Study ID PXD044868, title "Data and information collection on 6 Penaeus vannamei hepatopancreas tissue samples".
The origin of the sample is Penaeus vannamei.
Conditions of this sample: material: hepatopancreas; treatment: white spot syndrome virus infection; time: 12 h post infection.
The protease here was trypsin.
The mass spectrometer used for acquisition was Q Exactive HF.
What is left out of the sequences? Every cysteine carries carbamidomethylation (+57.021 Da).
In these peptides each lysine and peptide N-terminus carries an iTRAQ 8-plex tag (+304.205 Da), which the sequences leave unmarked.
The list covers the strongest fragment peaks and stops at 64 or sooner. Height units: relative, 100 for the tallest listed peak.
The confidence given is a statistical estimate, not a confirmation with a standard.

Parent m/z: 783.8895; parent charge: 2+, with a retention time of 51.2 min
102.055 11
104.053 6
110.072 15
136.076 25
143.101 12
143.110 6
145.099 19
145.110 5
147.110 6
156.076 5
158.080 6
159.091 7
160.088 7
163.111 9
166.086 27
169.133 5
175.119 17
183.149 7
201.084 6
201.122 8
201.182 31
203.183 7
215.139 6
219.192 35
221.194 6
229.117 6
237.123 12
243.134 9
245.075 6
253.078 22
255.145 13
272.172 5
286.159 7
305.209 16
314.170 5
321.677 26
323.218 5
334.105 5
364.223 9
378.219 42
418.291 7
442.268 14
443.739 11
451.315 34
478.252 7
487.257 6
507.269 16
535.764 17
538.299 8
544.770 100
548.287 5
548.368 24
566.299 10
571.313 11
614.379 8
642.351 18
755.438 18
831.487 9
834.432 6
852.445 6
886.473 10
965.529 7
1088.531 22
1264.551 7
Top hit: HEALMSDLEAF
Estimated probability: 0.99
Mods: only the fixed ones | Elemental formula: C62[13C]7H107N16[15N]O22S | Mass error: -3.7 ppm | From protein: Spectrin alpha chain (C7M84_018870, A0A3R7LUE4) | Position in protein: 936-946 | Protein's organism: Penaeus vannamei | Observed mass: 1565.764 Da
Peaks accounted for: y1 166.086; y2 237.123; b1 442.268; b2 571.313; b3 642.351; b4 755.438; b5 886.473; b5^2 443.739; b6^2 487.257; b7 1088.531; b7^2 544.770; b6-H2O^2 478.252; b7-H2O^2 535.764; internal EAL 314.170; internal MSD 334.105; imm. E 102.055; imm. M 104.053; imm. H 110.072